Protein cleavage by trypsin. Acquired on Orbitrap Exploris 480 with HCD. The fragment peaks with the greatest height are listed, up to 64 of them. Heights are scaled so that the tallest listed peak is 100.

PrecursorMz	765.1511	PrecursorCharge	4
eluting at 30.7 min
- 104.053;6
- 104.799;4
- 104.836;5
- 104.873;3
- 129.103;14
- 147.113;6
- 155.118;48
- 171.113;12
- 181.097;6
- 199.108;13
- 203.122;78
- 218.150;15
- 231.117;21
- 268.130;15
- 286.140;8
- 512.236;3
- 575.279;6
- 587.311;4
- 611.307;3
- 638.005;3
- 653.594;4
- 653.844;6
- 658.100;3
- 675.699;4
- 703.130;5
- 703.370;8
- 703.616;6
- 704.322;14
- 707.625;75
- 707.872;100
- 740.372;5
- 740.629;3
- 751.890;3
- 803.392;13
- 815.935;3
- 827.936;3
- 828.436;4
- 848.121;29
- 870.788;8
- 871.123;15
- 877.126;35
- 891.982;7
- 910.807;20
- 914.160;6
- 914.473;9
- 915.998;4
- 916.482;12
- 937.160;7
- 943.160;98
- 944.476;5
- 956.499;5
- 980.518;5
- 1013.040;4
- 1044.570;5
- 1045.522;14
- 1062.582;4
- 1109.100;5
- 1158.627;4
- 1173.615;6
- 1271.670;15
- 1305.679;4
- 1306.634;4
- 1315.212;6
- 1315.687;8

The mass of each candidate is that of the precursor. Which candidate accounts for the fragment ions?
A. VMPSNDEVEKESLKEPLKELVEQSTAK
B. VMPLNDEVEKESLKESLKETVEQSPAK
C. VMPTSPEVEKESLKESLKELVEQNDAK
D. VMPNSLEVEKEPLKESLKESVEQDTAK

C
Matched b and y ion counts: 5 for A, 5 for B, 23 for C and 5 for D.

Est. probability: 99%
Matched peaks: 104.053: M immonium; 129.103: y1-H2O; 147.113: y1; 171.113: int. PT-CO; 181.097: int. PT-H2O; 199.108: int. PT; 203.122: a2; 218.150: y2; 231.117: b2; 268.130: int. PTS-H2O; 286.140: int. PTS; 512.236: int. PTSPE; 575.279: y5; 587.311: y10^2+; 611.307: int. PTSPEV; 704.322: y6; 707.625: y25^4+; 707.872: y25^4+ iso1; 751.890: y13^2+; 803.392: y7; 815.935: y14^2+; 828.436: b22^3+; 848.121: y22^3+; 871.123: b23^3+; 877.126: y23^3+; 910.807: y24^3+; 915.998: y16^2+; 916.482: y8; 943.160: y25^3+; 980.518: y17^2+; 1044.570: y18^2+; 1045.522: y9; 1158.627: y20^2+; 1173.615: y10; 1271.670: y22^2+